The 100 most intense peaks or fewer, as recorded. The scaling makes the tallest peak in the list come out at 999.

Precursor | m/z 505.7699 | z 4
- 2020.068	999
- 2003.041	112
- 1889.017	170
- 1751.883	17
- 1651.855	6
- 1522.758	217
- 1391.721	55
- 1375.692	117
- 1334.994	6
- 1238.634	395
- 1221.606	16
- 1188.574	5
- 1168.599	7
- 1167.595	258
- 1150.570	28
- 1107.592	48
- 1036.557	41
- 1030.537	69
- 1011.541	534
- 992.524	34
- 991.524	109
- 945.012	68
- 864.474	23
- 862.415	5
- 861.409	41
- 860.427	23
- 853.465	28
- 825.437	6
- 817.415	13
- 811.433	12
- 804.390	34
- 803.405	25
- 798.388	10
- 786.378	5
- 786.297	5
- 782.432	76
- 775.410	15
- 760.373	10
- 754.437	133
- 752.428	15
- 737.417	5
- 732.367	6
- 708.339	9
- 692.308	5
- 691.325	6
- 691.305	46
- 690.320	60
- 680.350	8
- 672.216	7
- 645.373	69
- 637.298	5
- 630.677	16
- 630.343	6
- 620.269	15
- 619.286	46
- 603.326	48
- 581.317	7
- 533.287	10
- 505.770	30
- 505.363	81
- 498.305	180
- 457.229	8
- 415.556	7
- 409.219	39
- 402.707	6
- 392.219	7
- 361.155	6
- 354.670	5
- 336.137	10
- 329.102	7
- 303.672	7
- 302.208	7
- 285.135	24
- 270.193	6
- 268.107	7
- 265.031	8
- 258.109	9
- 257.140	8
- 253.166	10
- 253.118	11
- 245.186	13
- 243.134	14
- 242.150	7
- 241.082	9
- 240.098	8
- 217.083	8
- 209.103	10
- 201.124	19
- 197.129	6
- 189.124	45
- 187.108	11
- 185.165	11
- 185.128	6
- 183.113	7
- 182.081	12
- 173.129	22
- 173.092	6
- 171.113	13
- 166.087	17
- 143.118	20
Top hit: LRLDFHAHGRHFNLRM
Confidence: highly likely, 90%
PTMs: none | Molecular formula: C90H138N32O20S | Monoisotopic mass: 2019.0486 Da | Mass error: +0.9 ppm | Intensity explained: 54% | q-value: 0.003 | From protein: Disintegrin and metalloproteinase domain-containing protein 10 (ADAM10, O14672) | Residues: 60-75 | Organism: Homo sapiens | Order taken from the database: L1-R2, L3-D4, G9-R10, N13-M16
Annotated peaks: 533.287 = y4, 680.350 = y5, 817.415 = y6, 1030.537 = y8, 1167.595 = y9, 1238.634 = y10, 1375.692 = y11, 1522.758 = y12, 270.193 = b2, 498.305 = b4, 645.373 = b5, 782.432 = b6, 853.465 = b7, 1150.570 = y9-NH3, 1221.606 = y10-NH3, 253.166 = b2-NH3, 754.437 = a6, 505.770 = prec++++, 2020.068 = prec, 1168.599 = y9 M+1

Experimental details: Derived from Homo sapiens. The sample: material: xenograft tumor from NSG mouse; clinical group: acute myeloid leukemia; extract: MHC class I peptides. Which protease was used? None; the peptides were measured undigested. The instrument used was Q Exactive HF.